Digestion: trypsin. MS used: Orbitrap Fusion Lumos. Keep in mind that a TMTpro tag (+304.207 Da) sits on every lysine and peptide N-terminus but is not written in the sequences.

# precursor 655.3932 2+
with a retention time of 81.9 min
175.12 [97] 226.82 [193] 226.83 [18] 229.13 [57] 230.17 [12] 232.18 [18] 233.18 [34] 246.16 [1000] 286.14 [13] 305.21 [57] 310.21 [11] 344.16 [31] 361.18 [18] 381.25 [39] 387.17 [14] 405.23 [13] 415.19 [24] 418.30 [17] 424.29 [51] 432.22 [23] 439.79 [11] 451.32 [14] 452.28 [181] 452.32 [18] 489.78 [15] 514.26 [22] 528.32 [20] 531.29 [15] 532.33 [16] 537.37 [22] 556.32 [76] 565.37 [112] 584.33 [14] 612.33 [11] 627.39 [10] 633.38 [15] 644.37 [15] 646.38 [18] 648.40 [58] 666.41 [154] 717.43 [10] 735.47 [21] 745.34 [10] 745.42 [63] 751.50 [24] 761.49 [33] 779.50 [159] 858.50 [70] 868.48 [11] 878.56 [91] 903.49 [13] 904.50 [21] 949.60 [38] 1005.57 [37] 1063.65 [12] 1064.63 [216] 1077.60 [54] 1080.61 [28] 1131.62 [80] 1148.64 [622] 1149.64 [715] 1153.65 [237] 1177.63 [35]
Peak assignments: y1 +R at 175.12, y2 +A at 246.16, y3 +D at 361.18, y4 +A at 432.22, y5 +V at 531.29, y6 +L at 644.37, y7 +T at 745.42, y8 +I at 858.50, b1 +F at 452.28, b2 +I at 565.37, b3 +T at 666.41, b4 +L at 779.50, b5 +V at 878.56, b6 +A at 949.60, b7 +D at 1064.63, y2-NH3 at 229.13, y3-NH3 at 344.16, y4-NH3 at 415.19, y5-NH3 at 514.26, b3-H2O at 648.40, b4-H2O at 761.49, a1 at 424.29, a2 at 537.37, a4 at 751.50, p-H2O++ at 646.38, int VAD at 286.14, cleaved tag at 305.21
Top candidate: FITLVADAR
Posterior probability: 99%
Elemental formula: C54[13C]7H101N13[15N]2O16; Mass error: -0.6 ppm; Matched intensity: 52%; Backbone bonds with an ion: 8 of 8